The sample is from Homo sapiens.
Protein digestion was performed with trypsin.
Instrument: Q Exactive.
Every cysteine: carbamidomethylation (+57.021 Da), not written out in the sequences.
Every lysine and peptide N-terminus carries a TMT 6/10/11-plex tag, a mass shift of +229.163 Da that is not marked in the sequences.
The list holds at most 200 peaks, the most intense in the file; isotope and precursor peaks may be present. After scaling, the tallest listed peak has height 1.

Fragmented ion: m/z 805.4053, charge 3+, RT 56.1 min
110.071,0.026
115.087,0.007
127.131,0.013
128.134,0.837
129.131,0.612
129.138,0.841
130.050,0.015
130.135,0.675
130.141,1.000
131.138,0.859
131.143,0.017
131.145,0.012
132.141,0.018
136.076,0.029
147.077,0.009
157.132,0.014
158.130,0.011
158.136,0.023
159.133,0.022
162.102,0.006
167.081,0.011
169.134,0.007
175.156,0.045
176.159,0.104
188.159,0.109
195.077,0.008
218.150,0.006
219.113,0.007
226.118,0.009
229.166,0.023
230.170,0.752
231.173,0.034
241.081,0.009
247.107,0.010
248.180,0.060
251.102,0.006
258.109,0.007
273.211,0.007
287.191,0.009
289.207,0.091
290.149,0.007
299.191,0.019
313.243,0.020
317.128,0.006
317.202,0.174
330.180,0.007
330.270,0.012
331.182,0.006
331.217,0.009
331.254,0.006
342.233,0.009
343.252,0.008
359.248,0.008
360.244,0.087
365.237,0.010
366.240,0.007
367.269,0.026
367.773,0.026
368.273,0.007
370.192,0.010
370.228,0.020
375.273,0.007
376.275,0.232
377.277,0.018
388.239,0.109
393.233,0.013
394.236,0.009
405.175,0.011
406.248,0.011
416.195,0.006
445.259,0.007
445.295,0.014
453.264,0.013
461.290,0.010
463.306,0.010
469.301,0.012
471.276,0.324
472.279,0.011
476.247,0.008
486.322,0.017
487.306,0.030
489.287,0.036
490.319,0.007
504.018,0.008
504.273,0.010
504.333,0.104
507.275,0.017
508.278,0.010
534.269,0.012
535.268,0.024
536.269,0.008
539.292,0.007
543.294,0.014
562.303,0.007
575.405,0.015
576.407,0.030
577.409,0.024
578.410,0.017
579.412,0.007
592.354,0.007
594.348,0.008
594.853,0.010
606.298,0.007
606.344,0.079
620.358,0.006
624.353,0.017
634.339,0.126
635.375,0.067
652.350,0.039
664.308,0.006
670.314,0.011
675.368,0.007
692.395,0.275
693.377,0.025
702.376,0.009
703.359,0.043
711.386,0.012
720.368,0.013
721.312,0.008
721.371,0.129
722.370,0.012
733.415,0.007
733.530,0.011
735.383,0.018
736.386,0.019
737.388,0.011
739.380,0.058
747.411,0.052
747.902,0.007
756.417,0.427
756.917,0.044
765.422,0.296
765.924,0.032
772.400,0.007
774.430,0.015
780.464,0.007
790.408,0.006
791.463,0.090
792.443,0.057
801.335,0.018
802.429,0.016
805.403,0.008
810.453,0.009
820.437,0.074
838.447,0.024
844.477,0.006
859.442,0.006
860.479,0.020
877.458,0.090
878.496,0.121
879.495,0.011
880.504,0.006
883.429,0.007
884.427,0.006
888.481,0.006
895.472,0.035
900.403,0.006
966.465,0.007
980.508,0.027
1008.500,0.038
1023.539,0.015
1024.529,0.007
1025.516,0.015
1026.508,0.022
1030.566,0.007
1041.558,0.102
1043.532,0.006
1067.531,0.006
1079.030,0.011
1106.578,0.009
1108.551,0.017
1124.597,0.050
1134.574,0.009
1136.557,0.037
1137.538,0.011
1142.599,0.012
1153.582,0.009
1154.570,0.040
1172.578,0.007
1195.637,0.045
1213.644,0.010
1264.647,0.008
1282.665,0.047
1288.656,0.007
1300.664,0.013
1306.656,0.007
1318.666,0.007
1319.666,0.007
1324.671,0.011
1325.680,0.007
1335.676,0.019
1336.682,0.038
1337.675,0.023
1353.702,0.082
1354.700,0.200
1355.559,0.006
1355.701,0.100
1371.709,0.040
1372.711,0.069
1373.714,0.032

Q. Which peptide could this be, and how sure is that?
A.
1) SATYSVGMQKTYSM(ox)ICL, probability 0.99

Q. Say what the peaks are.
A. 317.202 b(1) | 388.239 b(2) | 489.287 b(3) | 652.350 b(4) | 739.380 b(5) | 838.447 b(6) | 895.472 b(7) | 1026.508 b(8) | 1154.570 b(9) | 756.417 b(10)++ | 370.228 b(2)-H2O | 471.276 b(3)-H2O | 634.339 b(4)-H2O | 721.371 b(5)-H2O | 820.437 b(6)-H2O | 877.458 b(7)-H2O | 1008.500 b(8)-H2O | 1136.557 b(9)-H2O | 1137.538 b(9)-NH3 | 747.411 b(10)-H2O++ | 747.902 b(10)-NH3++ | 289.207 a(1) | 360.244 a(2) | 461.290 a(3) | 624.353 a(4) | 711.386 a(5) | 810.453 a(6) | 805.403 p+++ | 317.128 int GMQ | 416.195 int VGMQ | 136.076 Y immonium | 230.170 whole tag | 127.131 reporter | 128.134 reporter | 129.131 reporter | 129.138 reporter | 130.135 reporter | 130.141 reporter | 131.138 reporter | 131.143 reporter | 131.145 reporter | 132.141 reporter 13C | 231.173 whole tag 13C | 472.279 b(3)-H2O 13C | 722.370 b(5)-H2O 13C | 756.917 b(10)++ 13C

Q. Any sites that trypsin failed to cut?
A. 1; cleavage was missed after K10.

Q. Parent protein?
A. Putative rhophilin-2-like protein RHPN2P1 (RHPN2P1, A8MT19), residues 501 to 517; the same sequence is also encoded elsewhere (other genes: 1).